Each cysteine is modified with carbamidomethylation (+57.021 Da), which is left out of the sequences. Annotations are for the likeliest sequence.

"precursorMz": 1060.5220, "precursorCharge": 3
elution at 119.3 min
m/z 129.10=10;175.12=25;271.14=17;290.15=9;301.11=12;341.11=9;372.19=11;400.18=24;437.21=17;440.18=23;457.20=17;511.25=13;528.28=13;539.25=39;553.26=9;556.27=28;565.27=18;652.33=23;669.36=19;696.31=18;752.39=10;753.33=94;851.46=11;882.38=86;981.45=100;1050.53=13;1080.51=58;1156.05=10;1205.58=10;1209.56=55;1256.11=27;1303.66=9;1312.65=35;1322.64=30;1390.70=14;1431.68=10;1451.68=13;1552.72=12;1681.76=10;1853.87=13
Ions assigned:
175.12 y1
290.15 y2
437.21 y3
565.27 y4
696.31 y5
753.33 y6
882.38 y7
981.45 y8
1080.51 y9
1209.56 y10
1322.64 y11
1451.68 y12
1552.72 y13
1681.76 y14
1853.87 y16
1156.05 y20 2+
1205.58 y21 2+
1256.11 y22 2+
1312.65 y23 2+
1390.70 y25 2+
271.14 b3
400.18 b4
457.20 b5
556.27 b6
669.36 b7
1050.53 b20 2+
1303.66 y23-H2O 2+
440.18 b5-NH3
539.25 b6-NH3
652.33 b7-NH3
752.39 b8-H2O
851.46 b9-H2O
129.10 a2
372.19 a4
528.28 a6
301.11 int. GNE
Sequence: VGNEGVITVEEAKTAETELEVVEGMQFDR
How sure: high
Modified residues: none | Molecular formula: C135H219N35O51S | Monoisotopic mass: 3178.5340 Da | Mass error: +3.2 ppm | Intensity explained: 96% | Bonds covered: 22 of 28 | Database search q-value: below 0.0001

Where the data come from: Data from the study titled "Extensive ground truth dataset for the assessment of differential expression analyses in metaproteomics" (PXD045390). A ground-truth metaproteomics dataset built to benchmark statistical methods for differential protein abundance. Six microbes were grown in biological quadruplicate under one or two conditions (temperature, light, medium, or closely related strains) and their peptides were mixed at defined ratios into three background matrices (mouse feces, sterile corn root, gnotobiotic mouse feces), giving 13 mixes of different complexity in quadruplicate; pure cultures were also measured. Protein cleavage by trypsin. Tandem mass spectra were obtained on Orbitrap Exploris 480 by means of HCD fragmentation.